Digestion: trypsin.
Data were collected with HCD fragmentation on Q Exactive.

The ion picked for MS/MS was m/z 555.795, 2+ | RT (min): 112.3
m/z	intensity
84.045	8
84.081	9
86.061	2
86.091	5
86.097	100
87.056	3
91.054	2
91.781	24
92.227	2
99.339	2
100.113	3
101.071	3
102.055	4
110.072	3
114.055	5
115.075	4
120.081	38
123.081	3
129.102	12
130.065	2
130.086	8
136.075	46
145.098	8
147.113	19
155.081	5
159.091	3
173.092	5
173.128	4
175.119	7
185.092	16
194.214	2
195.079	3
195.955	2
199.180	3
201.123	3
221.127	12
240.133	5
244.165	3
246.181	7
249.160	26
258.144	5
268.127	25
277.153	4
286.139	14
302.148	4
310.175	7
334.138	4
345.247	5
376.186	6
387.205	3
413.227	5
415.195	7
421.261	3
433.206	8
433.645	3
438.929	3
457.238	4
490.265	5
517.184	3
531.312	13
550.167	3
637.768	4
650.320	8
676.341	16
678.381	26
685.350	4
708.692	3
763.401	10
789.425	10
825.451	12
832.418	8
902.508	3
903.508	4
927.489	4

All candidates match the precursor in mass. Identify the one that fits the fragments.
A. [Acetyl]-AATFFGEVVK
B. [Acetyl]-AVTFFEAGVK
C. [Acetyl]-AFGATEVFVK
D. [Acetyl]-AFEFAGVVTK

A
Matches among the b and y ions: 11 for A, 3 for B, 3 for C and 2 for D.

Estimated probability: 0.99
Fragment ions:
m/z 84.045: Imm-E-H2O
m/z 84.081: Imm-K-NH3
m/z 86.061: a(1)
m/z 102.055: Imm-E
m/z 114.055: b(1)
m/z 120.081: Imm-F
m/z 129.102: y(1)-H2O
m/z 130.086: y(1)-NH3
m/z 147.113: y(1)
m/z 185.092: b(2)
m/z 246.181: y(2)
m/z 258.144: a(3)
m/z 268.127: b(3)-H2O
m/z 286.139: b(3)
m/z 334.138: internal-FGE
m/z 345.247: y(3)
m/z 413.227: y(7)++
m/z 415.195: b(4)-H2O
m/z 433.206: b(4)
m/z 490.265: y(9)-H2O++
m/z 531.312: y(5)
m/z 678.381: y(6)
m/z 825.451: y(7)